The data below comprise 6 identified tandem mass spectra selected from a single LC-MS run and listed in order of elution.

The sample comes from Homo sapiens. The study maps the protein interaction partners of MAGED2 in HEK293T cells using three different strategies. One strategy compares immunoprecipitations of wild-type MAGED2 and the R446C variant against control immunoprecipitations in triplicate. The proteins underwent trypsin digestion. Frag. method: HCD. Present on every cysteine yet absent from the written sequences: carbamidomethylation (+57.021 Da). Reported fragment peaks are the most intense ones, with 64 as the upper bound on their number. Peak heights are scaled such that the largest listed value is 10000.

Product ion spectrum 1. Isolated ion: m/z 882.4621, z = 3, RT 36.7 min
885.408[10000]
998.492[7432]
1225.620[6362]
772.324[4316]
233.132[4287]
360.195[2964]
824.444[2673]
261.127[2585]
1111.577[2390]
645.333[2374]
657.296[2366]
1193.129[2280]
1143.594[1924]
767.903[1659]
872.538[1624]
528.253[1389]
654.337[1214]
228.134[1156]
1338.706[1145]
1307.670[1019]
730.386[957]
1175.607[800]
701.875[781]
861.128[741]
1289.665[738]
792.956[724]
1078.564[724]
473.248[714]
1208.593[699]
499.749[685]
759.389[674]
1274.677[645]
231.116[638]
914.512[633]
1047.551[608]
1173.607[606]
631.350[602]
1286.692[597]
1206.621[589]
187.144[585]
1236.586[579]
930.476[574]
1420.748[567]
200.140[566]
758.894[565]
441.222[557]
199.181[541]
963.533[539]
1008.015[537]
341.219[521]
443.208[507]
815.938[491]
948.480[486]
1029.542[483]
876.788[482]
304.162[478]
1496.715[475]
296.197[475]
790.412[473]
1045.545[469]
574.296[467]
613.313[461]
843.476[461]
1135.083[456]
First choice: M(ox)IVGTLKGFDQTINLILDESHER
Assignment confidence: near certain
Cleavages seen: 16 of 22
Stretches of unproven order: M1-I2, G4-L6, K7-F9, E22-R23
Annotation:
885.408[10000] y7+
998.492[7432] y8+
1225.620[6362] y10+
772.324[4316] y6+
233.132[4287] a2+
360.195[2964] b3+
824.444[2673] b15++
261.127[2585] b2+
1111.577[2390] y9+
645.333[2374] b12-H2O++
657.296[2366] y5+
1193.129[2280] y21++
1143.594[1924] y20++
767.903[1659] b14++
872.538[1624] ?
528.253[1389] y4+
654.337[1214] b12++
228.134[1156] internal IN
1338.706[1145] y11+
1307.670[1019] b12+
730.386[957] ?
1175.607[800] ?
701.875[781] b13-H2O++
861.128[741] parent-CH4SO+++
1289.665[738] b12-H2O+
792.956[724] ?
1078.564[724] b10+
473.248[714] ?
1208.593[699] y10-NH3+
499.749[685] y8++
759.389[674] b14-NH3++
1274.677[645] ?
231.116[638] ?
914.512[633] ?
1047.551[608] ?
1173.607[606] ?
631.350[602] b6+
1286.692[597] ?
1206.621[589] b11+
187.144[585] ?
1236.586[579] ?
930.476[574] ?
1420.748[567] b13+
200.140[566] internal IN-CO
758.894[565] b14-H2O++
441.222[557] y3+
199.181[541] ?
963.533[539] b9+
1008.015[537] y17++
341.219[521] internal INL
443.208[507] y7++
815.938[491] b15-NH3++
948.480[486] ?
1029.542[483] ?
876.788[482] parent-NH3+++
304.162[478] y2+
1496.715[475] ?
296.197[475] b3-CH4SO+
790.412[473] ?
1045.545[469] ?
574.296[467] ?
613.313[461] y10++
843.476[461] ?
1135.083[456] y20-NH3++

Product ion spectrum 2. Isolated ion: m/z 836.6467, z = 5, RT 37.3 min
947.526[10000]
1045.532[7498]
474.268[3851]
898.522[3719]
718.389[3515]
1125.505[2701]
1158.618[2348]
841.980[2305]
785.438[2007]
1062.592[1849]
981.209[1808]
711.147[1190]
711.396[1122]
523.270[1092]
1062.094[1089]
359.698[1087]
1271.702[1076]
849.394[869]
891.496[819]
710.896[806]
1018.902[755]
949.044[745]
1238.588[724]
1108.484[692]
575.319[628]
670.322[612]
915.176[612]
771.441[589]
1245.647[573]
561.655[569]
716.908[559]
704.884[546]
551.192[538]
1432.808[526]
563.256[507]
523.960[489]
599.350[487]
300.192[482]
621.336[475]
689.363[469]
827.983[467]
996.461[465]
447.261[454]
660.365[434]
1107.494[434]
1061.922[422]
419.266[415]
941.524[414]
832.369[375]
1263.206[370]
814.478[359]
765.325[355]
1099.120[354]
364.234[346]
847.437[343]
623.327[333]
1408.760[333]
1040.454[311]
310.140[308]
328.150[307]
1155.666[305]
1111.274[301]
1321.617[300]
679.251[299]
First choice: VSLFQNCFELTPAFSQLTARPLHLHIIPTEPFPTTR
Assignment confidence: near certain
Cleavages seen: 22 of 35
Stretches of unproven order: V1-L3, S15-Q16, T18-L24, P28-T29, P33-R36
Annotation:
947.526[10000] y25+++
1045.532[7498] y9+
474.268[3851] y4+
898.522[3719] ?
718.389[3515] y6+
1125.505[2701] b9+
1158.618[2348] y10+
841.980[2305] ?
785.438[2007] ?
1062.592[1849] ?
981.209[1808] y26+++
711.147[1190] ?
711.396[1122] ?
523.270[1092] y9++
1062.094[1089] ?
359.698[1087] y6++
1271.702[1076] y11+
849.394[869] b7+
891.496[819] y23+++
710.896[806] ?
1018.902[755] y27+++
949.044[745] ?
1238.588[724] b10+
1108.484[692] b9-NH3+
575.319[628] b5+
670.322[612] ?
915.176[612] y24+++
771.441[589] ?
1245.647[573] ?
561.655[569] ?
716.908[559] ?
704.884[546] y12++
551.192[538] internal NCFE
1432.808[526] ?
563.256[507] ?
523.960[489] ?
599.350[487] ?
300.192[482] b3+
621.336[475] y5+
689.363[469] b6+
827.983[467] ?
996.461[465] b8+
447.261[454] b4+
660.365[434] ?
1107.494[434] b9-H2O+
1061.922[422] y28+++
419.266[415] a4+
941.524[414] ?
832.369[375] b7-NH3+
1263.206[370] y22++
814.478[359] ?
765.325[355] ?
1099.120[354] y19++
364.234[346] internal LHL
847.437[343] y7+
623.327[333] ?
1408.760[333] y12+
1040.454[311] ?
310.140[308] internal PTE-H2O
328.150[307] internal PTE
1155.666[305] y20++
1111.274[301] ?
1321.617[300] b11-H2O+
679.251[299] ?

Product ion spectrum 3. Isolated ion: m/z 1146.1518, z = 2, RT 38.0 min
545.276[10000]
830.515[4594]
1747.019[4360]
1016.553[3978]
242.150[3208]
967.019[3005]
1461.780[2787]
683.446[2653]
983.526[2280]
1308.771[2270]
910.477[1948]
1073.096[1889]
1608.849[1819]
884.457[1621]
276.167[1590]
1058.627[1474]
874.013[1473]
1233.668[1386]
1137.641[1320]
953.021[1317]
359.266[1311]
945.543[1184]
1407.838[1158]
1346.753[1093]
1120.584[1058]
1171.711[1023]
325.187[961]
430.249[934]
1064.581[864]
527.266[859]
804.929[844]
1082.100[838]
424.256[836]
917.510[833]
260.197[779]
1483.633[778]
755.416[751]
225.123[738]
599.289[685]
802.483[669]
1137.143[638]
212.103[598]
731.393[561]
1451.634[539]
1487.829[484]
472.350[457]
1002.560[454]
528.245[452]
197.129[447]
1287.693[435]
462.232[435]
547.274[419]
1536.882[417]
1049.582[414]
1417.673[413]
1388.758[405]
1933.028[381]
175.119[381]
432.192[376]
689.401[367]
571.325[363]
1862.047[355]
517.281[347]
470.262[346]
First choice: KGMLDPLEVHLLDFPNIVIK
Assignment confidence: near certain
Cleavages seen: 15 of 19
Stretches of unproven order: G2-L4, P6-L7, P15-N16
Annotation:
545.276[10000] b5+
830.515[4594] y7+
1747.019[4360] y15+
1016.553[3978] b18++
242.150[3208] ?
967.019[3005] b17++
1461.780[2787] b13+
683.446[2653] y6+
983.526[2280] b9+
1308.771[2270] y11+
910.477[1948] b16++
1073.096[1889] b19++
1608.849[1819] b14+
884.457[1621] b8+
276.167[1590] ?
1058.627[1474] y9+
874.013[1473] y15++
1233.668[1386] b11+
1137.641[1320] parent-NH3++
953.021[1317] ?
359.266[1311] y3+
945.543[1184] y8+
1407.838[1158] y12+
1346.753[1093] b12+
1120.584[1058] b10+
1171.711[1023] y10+
325.187[961] internal PNI
430.249[934] b4+
1064.581[864] b19-NH3++
527.266[859] b5-H2O+
804.929[844] b14++
1082.100[838] y19++
424.256[836] internal PNIV
917.510[833] ?
260.197[779] y2+
1483.633[778] ?
755.416[751] b7+
225.123[738] ?
599.289[685] ?
802.483[669] ?
1137.143[638] parent-H2O++
212.103[598] internal PN
731.393[561] b13++
1451.634[539] ?
1487.829[484] ?
472.350[457] y4+
1002.560[454] ?
528.245[452] b5-NH3+
197.129[447] ?
1287.693[435] ?
462.232[435] ?
547.274[419] ?
1536.882[417] y13+
1049.582[414] ?
1417.673[413] ?
1388.758[405] ?
1933.028[381] b17+
175.119[381] ?
432.192[376] ?
689.401[367] internal PLEVHL
571.325[363] ?
1862.047[355] y16+
517.281[347] a5+
470.262[346] ?

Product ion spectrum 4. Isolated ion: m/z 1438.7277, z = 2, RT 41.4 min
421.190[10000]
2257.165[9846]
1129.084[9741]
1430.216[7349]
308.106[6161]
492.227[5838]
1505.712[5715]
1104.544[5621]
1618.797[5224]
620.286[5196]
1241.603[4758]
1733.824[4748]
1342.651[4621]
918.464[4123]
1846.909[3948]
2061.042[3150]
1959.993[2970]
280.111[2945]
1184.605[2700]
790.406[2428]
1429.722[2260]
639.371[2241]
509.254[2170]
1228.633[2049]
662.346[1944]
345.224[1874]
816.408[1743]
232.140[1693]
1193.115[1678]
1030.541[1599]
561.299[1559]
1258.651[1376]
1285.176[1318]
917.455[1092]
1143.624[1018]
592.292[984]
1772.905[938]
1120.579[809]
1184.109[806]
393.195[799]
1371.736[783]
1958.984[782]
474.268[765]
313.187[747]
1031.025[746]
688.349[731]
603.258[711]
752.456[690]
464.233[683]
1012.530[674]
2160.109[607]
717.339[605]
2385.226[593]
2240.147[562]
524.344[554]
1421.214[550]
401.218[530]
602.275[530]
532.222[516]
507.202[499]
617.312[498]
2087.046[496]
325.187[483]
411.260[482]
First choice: CFLAQPVTLLDIYTHWQQTSELGR
Assignment confidence: near certain
Cleavages seen: 21 of 23
Stretches of unproven order: C1-F2, G23-R24
Annotation:
421.190[10000] b3+
2257.165[9846] y19+
1129.084[9741] y19++
1430.216[7349] parent-NH3++
308.106[6161] b2+
492.227[5838] b4+
1505.712[5715] y12+
1104.544[5621] y9+
1618.797[5224] y13+
620.286[5196] b5+
1241.603[4758] y10+
1733.824[4748] y14+
1342.651[4621] y11+
918.464[4123] y8+
1846.909[3948] y15+
2061.042[3150] y17+
1959.993[2970] y16+
280.111[2945] a2+
1184.605[2700] y20-NH3++
790.406[2428] y7+
1429.722[2260] parent-H2O++
639.371[2241] internal PVTLLD
509.254[2170] ?
1228.633[2049] y21++
662.346[1944] y6+
345.224[1874] y3+
816.408[1743] b7+
232.140[1693] y2+
1193.115[1678] y20++
1030.541[1599] b9+
561.299[1559] y5+
1258.651[1376] b11+
1285.176[1318] y22++
917.455[1092] b8+
1143.624[1018] b10+
592.292[984] a5+
1772.905[938] b15+
1120.579[809] y19-NH3++
1184.109[806] y20-H2O++
393.195[799] a3+
1371.736[783] b12+
1958.984[782] b16+
474.268[765] y4+
313.187[747] internal LAQ
1031.025[746] y17++
688.349[731] ?
603.258[711] b5-NH3+
752.456[690] ?
464.233[683] a4+
1012.530[674] b9-H2O+
2160.109[607] y18+
717.339[605] b6+
2385.226[593] y20+
2240.147[562] y19-NH3+
524.344[554] internal PVTLL
1421.214[550] ?
401.218[530] ?
602.275[530] b5-H2O+
532.222[516] ?
507.202[499] ?
617.312[498] ?
2087.046[496] b17+
325.187[483] internal QPV
411.260[482] internal PVTL

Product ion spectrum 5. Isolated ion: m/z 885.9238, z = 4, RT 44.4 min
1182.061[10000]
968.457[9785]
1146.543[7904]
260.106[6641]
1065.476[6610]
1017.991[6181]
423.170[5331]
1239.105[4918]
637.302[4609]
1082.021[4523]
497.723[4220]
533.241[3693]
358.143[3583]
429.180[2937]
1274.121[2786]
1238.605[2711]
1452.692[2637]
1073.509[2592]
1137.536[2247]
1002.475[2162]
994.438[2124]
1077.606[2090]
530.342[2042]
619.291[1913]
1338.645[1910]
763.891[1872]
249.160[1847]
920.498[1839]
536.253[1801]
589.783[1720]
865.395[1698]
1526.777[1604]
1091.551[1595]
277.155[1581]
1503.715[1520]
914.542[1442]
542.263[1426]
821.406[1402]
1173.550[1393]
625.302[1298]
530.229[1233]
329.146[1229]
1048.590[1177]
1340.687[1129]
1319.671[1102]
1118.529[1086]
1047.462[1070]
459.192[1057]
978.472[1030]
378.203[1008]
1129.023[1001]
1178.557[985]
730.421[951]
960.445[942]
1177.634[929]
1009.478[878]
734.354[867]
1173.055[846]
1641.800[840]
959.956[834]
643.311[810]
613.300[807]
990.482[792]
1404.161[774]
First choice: CVYITPMEALAEQVYMDWYEKFQDRLNK
Assignment confidence: near certain
Cleavages seen: 20 of 27
Stretches of unproven order: C1-V2, Y15-M16, F22-D24, R25-K28
Annotation:
1182.061[10000] y18++
968.457[9785] y14++
1146.543[7904] y17++
260.106[6641] b2+
1065.476[6610] b9+
1017.991[6181] y15++
423.170[5331] b3+
1239.105[4918] y19++ isotope
637.302[4609] b5+
1082.021[4523] y16++
497.723[4220] ?
533.241[3693] ?
358.143[3583] internal PME
429.180[2937] internal PMEA
1274.121[2786] y20++
1238.605[2711] y19++
1452.692[2637] y23++
1073.509[2592] y16-NH3++
1137.536[2247] y17-H2O++
1002.475[2162] y24+++
994.438[2124] b8+
1077.606[2090] ?
530.342[2042] y4+
619.291[1913] b5-H2O+
1338.645[1910] y21++
763.891[1872] y11++
249.160[1847] internal YI-CO
920.498[1839] y7+
536.253[1801] b4+
589.783[1720] ?
865.395[1698] b7+
1526.777[1604] y11+
1091.551[1595] ?
277.155[1581] internal YI
1503.715[1520] ?
914.542[1442] ?
542.263[1426] internal PMEAL
821.406[1402] y12++
1173.550[1393] y18-NH3++
625.302[1298] ?
530.229[1233] ?
329.146[1229] internal AEQ
1048.590[1177] y8+
1340.687[1129] y10+
1319.671[1102] ?
1118.529[1086] ?
1047.462[1070] b9-H2O+
459.192[1057] internal TPME
978.472[1030] ?
378.203[1008] internal YIT
1129.023[1001] ?
1178.557[985] b10+
730.421[951] ?
960.445[942] ?
1177.634[929] y9+
1009.478[878] y15-NH3++
734.354[867] b6+
1173.055[846] y18-H2O++
1641.800[840] y12+
959.956[834] ?
643.311[810] ?
613.300[807] internal PMEALA
990.482[792] ?
1404.161[774] y22++

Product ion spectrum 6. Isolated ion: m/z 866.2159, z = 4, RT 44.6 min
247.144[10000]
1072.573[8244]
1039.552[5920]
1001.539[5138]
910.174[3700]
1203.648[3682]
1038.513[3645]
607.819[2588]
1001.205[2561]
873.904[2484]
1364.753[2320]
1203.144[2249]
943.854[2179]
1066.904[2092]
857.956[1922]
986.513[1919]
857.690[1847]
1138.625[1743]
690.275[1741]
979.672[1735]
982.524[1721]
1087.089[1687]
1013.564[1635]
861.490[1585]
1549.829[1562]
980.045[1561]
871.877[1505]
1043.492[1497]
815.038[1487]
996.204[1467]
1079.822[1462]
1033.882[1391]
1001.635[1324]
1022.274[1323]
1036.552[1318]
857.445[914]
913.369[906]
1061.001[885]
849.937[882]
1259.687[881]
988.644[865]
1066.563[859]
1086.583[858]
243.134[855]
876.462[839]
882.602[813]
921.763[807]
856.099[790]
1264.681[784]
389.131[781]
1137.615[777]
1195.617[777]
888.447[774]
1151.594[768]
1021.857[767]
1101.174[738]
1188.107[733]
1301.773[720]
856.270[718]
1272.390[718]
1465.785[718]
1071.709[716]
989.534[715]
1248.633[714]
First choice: FVVDGDTPLIEN(deam)GKVVSIIAELLSTKTDMVEK
Assignment confidence: very likely
Cleavages seen: 11 of 31
Stretches of unproven order: F1-V2, G5-D6, P8-L9, N12-E21, S24-K32
Annotation:
247.144[10000] b2+
1072.573[8244] y30+++
1039.552[5920] y29+++
1001.539[5138] y28+++ isotope
910.174[3700] y25+++
1203.648[3682] y22++ isotope
1038.513[3645] y9+
607.819[2588] ?
1001.205[2561] y28+++
873.904[2484] ?
1364.753[2320] y25++
1203.144[2249] y22++
943.854[2179] y26+++
1066.904[2092] ?
857.956[1922] ?
986.513[1919] ?
857.690[1847] ?
1138.625[1743] y21++
690.275[1741] ?
979.672[1735] ?
982.524[1721] ?
1087.089[1687] ?
1013.564[1635] ?
861.490[1585] ?
1549.829[1562] ?
980.045[1561] y18-NH3++
871.877[1505] ?
1043.492[1497] ?
815.038[1487] ?
996.204[1467] ?
1079.822[1462] ?
1033.882[1391] ?
1001.635[1324] ?
1022.274[1323] ?
1036.552[1318] ?
857.445[914] ?
913.369[906] ?
1061.001[885] ?
849.937[882] ?
1259.687[881] y23++
988.644[865] ?
1066.563[859] ?
1086.583[858] ?
243.134[855] internal IE
876.462[839] ?
882.602[813] ?
921.763[807] ?
856.099[790] ?
1264.681[784] y11+
389.131[781] internal DGDT
1137.615[777] ?
1195.617[777] ?
888.447[774] ?
1151.594[768] y10+
1021.857[767] ?
1101.174[738] ?
1188.107[733] ?
1301.773[720] ?
856.270[718] ?
1272.390[718] ?
1465.785[718] ?
1071.709[716] ?
989.534[715] ?
1248.633[714] ?